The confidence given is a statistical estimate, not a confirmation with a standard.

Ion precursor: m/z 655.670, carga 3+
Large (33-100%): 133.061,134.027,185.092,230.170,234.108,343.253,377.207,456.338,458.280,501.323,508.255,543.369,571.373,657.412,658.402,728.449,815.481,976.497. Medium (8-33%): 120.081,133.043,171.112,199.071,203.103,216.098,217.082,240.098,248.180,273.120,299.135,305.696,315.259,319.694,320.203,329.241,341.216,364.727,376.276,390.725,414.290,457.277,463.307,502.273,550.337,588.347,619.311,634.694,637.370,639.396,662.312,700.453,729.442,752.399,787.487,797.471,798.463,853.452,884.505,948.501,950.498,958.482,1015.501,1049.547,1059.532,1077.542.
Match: (tmt)-IASHDFDPTDSSSK(tmt)
ID confidence: very strong
Calculated mass: 1963.9893 Da | Explained intensity: 27% | Backbone bonds with an ion: 12 of 13 | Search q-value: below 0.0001 | Protein match: Rho guanine nucleotide exchange factor 12 (ARHGEF12, Q9NZN5) | Order taken from the database: F6-D7
Peak assignments:
mz,ion
230.17,tag ion
377.21,b5(2+)
343.25,b1
508.26,b7(2+)
501.32,b3
637.37,y4
752.40,y5
319.69,b4(2+)
950.50,y7
463.31,y2
315.26,a1
376.28,y1
1015.50,b7
853.45,y6
550.34,y3
414.29,b2
120.08,immonium F

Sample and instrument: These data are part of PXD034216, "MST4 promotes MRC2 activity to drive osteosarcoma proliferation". Organism: Homo sapiens. Experimental condition: strain: SaOS-2; material: osteosarcoma cells; tmt mix: MST4 overexpression and empty vector control, three replicates each. Digestion enzyme: trypsin. MS instrument: Orbitrap Fusion | fragmentation: HCD.